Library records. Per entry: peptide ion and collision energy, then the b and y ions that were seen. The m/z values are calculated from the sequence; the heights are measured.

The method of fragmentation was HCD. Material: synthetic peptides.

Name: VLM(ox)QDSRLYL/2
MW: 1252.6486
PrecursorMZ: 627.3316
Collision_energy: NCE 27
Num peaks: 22
132.102 9 y1
213.160 39 b2
295.165 29 y2
360.195 21 b3
408.249 2 y3
423.711 29 b7^2+
447.738 1 y7^2+
480.253 39 b8^2+
488.254 4 b4
521.255 100 y8^2+
561.784 20 b9^2+
564.350 6 y4
577.797 39 y9^2+
603.281 7 b5
651.382 34 y5
766.409 46 y6
846.414 16 b7
894.468 95 y7
959.498 52 b8
1041.503 96 y8
1122.561 10 b9
1154.587 10 y9

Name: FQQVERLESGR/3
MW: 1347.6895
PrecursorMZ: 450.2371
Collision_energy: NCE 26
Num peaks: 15
175.119 1 y1
232.140 1 y2
276.134 11 b2
319.172 4 y3
359.204 4 y6^2+
394.706 1 b6^2+
404.193 2 b3
423.725 7 y7^2+
448.215 2 y4
473.259 20 y8^2+
503.261 1 b4
515.769 1 b8^2+
537.289 100 y9^2+
561.299 1 y5
601.318 26 y10^2+

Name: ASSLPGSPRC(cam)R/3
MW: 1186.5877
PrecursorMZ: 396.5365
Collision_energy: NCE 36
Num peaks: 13
159.076 10 b2
175.119 18 y1
294.655 4 y4^2+
335.150 4 y2
338.171 1 y5^2+
366.682 12 y6^2+
415.208 100 y7^2+
471.751 8 y8^2+
515.267 10 y9^2+
558.783 7 y10^2+
588.303 3 y4
732.357 4 y6
829.410 9 y7

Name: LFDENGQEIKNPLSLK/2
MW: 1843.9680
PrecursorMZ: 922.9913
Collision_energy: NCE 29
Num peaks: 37
147.113 33 y1
260.197 36 y2
261.160 25 b2
347.229 69 y3
376.187 32 b3
460.313 7 y4
505.229 14 b4
557.366 100 y5
585.348 3 y10^2+
613.859 13 y11^2+
619.272 10 b5
644.812 3 b11^2+
670.880 30 y12^2+
671.409 72 y6
676.294 8 b6
693.338 8 b12^2+
735.402 39 y13^2+
792.915 65 y14^2+
799.504 54 y7
804.352 7 b7
849.938 3 b15^2+
866.449 36 y15^2+
912.588 42 y8
933.395 19 b8
1041.630 44 y9
1046.479 13 b9
1169.689 11 y10
1174.574 7 b10
1226.710 39 y11
1288.617 24 b11
1340.753 23 y12
1385.670 3 b12
1469.796 5 y13
1498.754 8 b13
1584.823 18 y14
1585.786 13 b14
1698.870 3 b15

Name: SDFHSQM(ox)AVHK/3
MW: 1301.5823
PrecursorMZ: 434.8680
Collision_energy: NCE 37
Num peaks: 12
147.113 85 y1
203.066 32 b2
284.172 100 y2
383.240 17 y3
454.277 20 y4
477.235 10 y8^2+
487.194 16 b4
574.226 11 b5
601.313 7 y5
702.284 7 b6
729.371 7 y6
816.403 16 y7

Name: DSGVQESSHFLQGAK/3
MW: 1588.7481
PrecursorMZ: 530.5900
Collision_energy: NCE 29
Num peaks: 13
147.113 78 y1
203.066 24 b2
260.088 11 b3
275.171 24 y3
552.278 31 y10^2+
616.307 54 y11^2+
663.382 10 y6
665.841 31 y12^2+
694.352 100 y13^2+
800.441 10 y7
887.473 9 y8
974.505 24 y9
1103.548 11 y10

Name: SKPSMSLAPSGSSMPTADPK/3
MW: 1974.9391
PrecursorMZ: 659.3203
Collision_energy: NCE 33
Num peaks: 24
147.113 15 y1
157.097 9 b3^2+
216.134 15 b2
244.166 100 y2
313.187 2 b3
314.669 3 y6^2+
359.193 7 y3
430.230 5 y4
531.260 7 b5
531.277 7 y5
587.774 19 y12^2+
618.292 10 b6
628.330 86 y6
731.376 16 b7
759.371 11 y7
802.413 40 b8
846.403 14 y8
880.913 3 y18^2+
933.435 8 y9
990.456 12 y10
1077.488 16 y11
1174.541 9 y12
1217.583 3 b13
1348.624 3 b14

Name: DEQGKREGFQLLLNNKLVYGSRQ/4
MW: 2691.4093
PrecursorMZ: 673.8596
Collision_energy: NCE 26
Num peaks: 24
147.076 100 y1
245.077 11 b2
447.231 22 y4
475.775 5 y8^2+
532.796 4 y9^2+
588.276 8 b10^2+
610.294 73 y5
624.331 4 b16^3+
644.818 13 b11^2+
646.359 14 y11^2+
662.025 65 b17^3+
695.048 30 b18^3+
701.360 24 b12^2+
702.902 12 y12^2+
709.363 65 y6
749.402 8 b19^3+
757.902 18 b13^2+
759.444 7 y13^2+
774.101 13 y20^3+
814.923 12 b14^2+
816.787 8 y21^3+
822.447 32 y7
871.945 21 b15^2+
935.992 15 b16^2+

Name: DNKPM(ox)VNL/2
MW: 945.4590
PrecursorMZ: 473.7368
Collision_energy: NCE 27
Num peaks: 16
132.102 78 y1
230.077 56 b2
246.145 81 y2
301.634 19 b5^2+
345.213 8 y3
351.168 25 b6^2+
358.172 12 b3
408.189 43 b7^2+
455.225 4 b4
492.249 3 y4
589.301 53 y5
602.260 48 b5
701.329 100 b6
717.396 59 y6
815.372 76 b7
831.439 2 y7

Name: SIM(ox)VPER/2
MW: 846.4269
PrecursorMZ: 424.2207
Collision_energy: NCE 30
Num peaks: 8
175.119 18 y1
201.123 31 b2
324.163 12 y5^2+
348.159 23 b3
380.705 6 y6^2+
401.214 70 y3
500.283 46 y4
647.318 100 y5

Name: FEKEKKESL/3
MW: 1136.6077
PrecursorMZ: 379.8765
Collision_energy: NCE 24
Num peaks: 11
132.102 14 y1
219.134 6 y2
277.118 12 b2
302.687 8 y5^2+
431.256 50 y7^2+
460.248 17 b7^2+
476.271 6 y4
495.777 100 y8^2+
503.764 32 b8^2+
534.256 6 b4
733.409 4 y6

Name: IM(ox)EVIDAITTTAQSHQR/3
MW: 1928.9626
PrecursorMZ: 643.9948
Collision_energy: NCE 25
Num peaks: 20
175.119 5 y1
261.127 24 b2
390.169 13 b3
489.238 13 b4
515.257 9 y9^2+
527.268 4 y4
571.799 15 y10^2+
607.318 5 y11^2+
655.327 11 y5
664.831 10 y12^2+
721.373 33 y13^2+
726.364 12 y6
770.908 26 y14^2+
788.386 5 b7
827.412 11 y7
835.429 100 y15^2+
908.947 21 y16^2+
928.460 13 y8
1029.507 18 y9
1142.591 4 y10

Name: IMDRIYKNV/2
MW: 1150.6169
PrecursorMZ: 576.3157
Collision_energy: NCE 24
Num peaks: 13
118.086 12 y1
232.129 50 y2
245.132 10 b2
360.224 14 y3
396.740 7 y6^2+
460.755 29 b7^2+
517.776 87 b8^2+
519.774 14 y8^2+
523.287 7 y4
629.344 16 b5
792.407 26 b6
907.500 15 y7
920.502 100 b7

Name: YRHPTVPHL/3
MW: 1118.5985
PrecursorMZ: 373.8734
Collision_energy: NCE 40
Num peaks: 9
132.102 21 y1
229.119 9 b3^2+
269.161 68 y2
320.172 100 b2
328.169 19 b5^2+
366.214 55 y3
457.231 55 b3
655.331 10 b5
754.399 9 b6